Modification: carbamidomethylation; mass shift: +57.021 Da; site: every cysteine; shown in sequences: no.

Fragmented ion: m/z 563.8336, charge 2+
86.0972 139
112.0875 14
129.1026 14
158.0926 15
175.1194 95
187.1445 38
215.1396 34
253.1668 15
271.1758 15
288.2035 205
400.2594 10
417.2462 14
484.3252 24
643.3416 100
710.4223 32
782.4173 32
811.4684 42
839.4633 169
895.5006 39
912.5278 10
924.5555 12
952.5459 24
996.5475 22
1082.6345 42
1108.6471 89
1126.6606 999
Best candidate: LTIRPEEIR
Confidence: almost certain, 99%
PTMs: none
Elemental formula: C49H87N15O15
Cleavages seen: 5 of 8
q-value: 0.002
Species: Streptomyces rimosus
Observed mass: 1125.653 Da
Cleavage: one end was not made by the enzyme
Residues the ladder does not order: L1-T2, I3-R4, P5-E6
Peaks accounted for:
- 1126.6606: precursor
- 288.2035: y2
- 839.4633: b7
- 86.0972: Imm-L/I
- 643.3416: y5
- 175.1194: y1
- 811.4684: a7
- 895.5006: y7-NH3
- 187.1445: a2
- 215.1396: b2
- 782.4173: y6-NH3
- 710.4223: b6
- 952.5459: b8
- 484.3252: b4
- 996.5475: y8-NH3
- 271.1758: y2-NH3
- 158.0926: y1-NH3
- 112.0875: Imm-R-NH3
- 417.2462: y3
- 924.5555: a8
- 912.5278: y7

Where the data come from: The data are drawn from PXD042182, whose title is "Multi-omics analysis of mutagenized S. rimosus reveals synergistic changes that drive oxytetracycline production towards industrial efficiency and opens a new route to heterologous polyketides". Material from Streptomyces rimosus subsp. rimosus was analysed. Experimental condition: material: cells. Cleavage enzyme: trypsin. Data acquired on Q Exactive HF. Fragments with a clear isotope pattern were recalculated as singly charged ions.